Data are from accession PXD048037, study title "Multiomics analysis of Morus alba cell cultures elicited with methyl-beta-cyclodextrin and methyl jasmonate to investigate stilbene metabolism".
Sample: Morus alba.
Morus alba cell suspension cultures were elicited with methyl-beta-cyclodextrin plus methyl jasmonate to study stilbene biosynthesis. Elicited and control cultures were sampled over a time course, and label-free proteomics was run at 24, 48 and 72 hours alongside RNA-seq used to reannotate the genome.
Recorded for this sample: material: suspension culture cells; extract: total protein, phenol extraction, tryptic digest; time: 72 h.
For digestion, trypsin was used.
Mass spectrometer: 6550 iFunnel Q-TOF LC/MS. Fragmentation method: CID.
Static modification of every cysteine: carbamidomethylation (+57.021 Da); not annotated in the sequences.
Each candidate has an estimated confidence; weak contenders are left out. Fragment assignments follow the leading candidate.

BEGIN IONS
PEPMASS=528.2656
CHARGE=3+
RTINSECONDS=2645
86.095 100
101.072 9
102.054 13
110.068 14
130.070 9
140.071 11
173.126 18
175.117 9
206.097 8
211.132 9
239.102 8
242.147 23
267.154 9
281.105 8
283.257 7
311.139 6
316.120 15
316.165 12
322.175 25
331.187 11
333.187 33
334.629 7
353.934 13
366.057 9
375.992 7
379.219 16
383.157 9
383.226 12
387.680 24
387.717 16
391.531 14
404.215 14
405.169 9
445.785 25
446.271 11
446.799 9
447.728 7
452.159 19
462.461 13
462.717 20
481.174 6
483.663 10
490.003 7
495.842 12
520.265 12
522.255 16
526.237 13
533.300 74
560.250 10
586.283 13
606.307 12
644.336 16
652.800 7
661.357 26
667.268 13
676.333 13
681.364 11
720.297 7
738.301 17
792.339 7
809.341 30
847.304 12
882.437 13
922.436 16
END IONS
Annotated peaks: 175.117 y1+ +R, 333.187 y3+ +TG, 446.271 y4+ +L, 533.300 y5+ +S, 267.154 y5++, 661.357 y6+ +Q, 331.187 y6++, 667.268 b6+, 738.301 b7+ +A, 809.341 b8+ +A, 405.169 b8++, 922.436 b9+ +L, 676.333 b13++, 316.165 y3-NH3+, 644.336 y6-NH3+, 322.175 y6-H2O++, 379.219 y7-NH3++, 720.297 b7-H2O+, 560.250 b11-H2O++, 102.054 a1+, 522.255 precursor-H2O+++, 242.147 LQ internal, 86.095 imm L/I, 101.072 imm Q
Sequence: EEEHAAAALQSLTGR
How sure: confident, 99%
Intensity explained: 53%
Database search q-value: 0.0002
Source protein: Splicing factor U2af small subunit B (L484_003564, W9R317)
Measured neutral mass: 1581.775 Da
Order not fixed by the main ion series: E1-A6